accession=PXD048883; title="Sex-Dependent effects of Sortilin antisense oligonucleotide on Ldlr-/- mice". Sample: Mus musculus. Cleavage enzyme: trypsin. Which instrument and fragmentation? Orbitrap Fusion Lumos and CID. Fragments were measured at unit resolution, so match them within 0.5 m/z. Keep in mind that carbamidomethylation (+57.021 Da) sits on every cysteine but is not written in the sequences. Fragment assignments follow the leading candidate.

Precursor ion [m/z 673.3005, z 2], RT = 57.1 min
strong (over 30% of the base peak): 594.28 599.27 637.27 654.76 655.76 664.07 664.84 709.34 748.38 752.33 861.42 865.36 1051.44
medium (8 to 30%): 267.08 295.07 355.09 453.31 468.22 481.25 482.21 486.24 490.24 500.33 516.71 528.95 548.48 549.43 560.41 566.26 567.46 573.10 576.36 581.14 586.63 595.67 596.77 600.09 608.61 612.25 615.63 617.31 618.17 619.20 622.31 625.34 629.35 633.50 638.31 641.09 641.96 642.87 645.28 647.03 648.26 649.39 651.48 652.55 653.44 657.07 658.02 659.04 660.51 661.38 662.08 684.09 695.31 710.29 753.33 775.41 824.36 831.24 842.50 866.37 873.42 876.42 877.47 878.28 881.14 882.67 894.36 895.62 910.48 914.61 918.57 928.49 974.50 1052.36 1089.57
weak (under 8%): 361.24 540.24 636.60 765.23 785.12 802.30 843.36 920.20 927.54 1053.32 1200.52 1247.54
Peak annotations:
a2: 267.08
b2: 295.07
b4: 481.25
y4: 540.24
b5-H2O: 576.36
b5: 594.28
y5: 637.27
y5+i: 638.31
prec-H2O^2: 664.07
b6: 709.34
b6+i: 710.29
y6: 752.33
y6+i: 753.33
y7: 865.36
y7+i: 866.37
y9: 1051.44
y9+i: 1052.36
Peptide call: FFGEIDPSMM[+15.9949]R - 50%; else FFGEIDPSM[+15.9949]MR - 45%
The site of the modification is ambiguous.
Protein match: Voltage-dependent calcium channel subunit alpha-2/delta-1 (Cacna2d1, O08532)
Precursor neutral mass: 1344.586 Da